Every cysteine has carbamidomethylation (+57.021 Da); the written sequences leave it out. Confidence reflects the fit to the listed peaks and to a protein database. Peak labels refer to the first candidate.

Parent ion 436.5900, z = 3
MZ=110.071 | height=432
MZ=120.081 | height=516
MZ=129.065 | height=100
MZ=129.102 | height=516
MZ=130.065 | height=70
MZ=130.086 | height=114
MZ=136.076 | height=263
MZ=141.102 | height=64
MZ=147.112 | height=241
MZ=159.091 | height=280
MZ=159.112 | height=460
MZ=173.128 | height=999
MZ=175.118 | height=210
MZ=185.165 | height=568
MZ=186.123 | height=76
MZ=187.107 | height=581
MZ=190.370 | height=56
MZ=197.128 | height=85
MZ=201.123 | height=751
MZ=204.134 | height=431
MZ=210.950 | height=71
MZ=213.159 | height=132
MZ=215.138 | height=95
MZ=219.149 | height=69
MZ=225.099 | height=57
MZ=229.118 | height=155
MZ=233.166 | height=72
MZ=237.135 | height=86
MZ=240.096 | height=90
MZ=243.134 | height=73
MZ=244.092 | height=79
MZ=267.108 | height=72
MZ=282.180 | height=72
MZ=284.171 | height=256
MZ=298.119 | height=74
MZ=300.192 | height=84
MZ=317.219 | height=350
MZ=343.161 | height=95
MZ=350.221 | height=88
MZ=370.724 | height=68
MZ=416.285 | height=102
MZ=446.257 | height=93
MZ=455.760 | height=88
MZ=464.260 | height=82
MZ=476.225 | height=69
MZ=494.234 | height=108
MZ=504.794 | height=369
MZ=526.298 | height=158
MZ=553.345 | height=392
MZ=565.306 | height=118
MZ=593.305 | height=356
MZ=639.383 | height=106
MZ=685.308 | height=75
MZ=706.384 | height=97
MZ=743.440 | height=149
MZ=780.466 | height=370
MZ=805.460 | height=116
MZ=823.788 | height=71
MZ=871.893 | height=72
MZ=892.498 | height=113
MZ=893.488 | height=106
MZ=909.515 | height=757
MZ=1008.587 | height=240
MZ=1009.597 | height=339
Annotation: y1 at 147.112 | y2 at 204.134 | y3 at 317.219 | y3(2+) at 159.112 | y4 at 416.285 | y5 at 553.345 | y7 at 780.466 | y8 at 909.515 | y9 at 1008.587 | y9(2+) at 504.794 | b2 at 187.107 | b3 at 300.192 | b8 at 892.498 | y1-H2O at 129.102 | y1-NH3 at 130.086 | y2-H2O at 186.123 | y8-H2O(2+) at 446.257 | b3-H2O at 282.180 | internal-VEN at 343.161 | internal-IHV at 350.221 | internal-NIHV at 464.260 | internal-ENIH at 494.234 | H immonium at 110.071
Suggested sequence: VSLVENIHVLGK
Certainty: 90%
Calculated mass: 1306.7609 Da
Precursor mass error: -9.7 ppm
From protein: Breast cancer type 2 susceptibility protein (BRCA2, P51587)
Position in protein: 2171-2182
Precursor neutral mass: 1306.748 Da
Stretches of unproven order: V1-S2, N6-I7

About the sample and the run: Derived from Homo sapiens. Peptides were produced with trypsin as the protease. Fragmentation was done with HCD.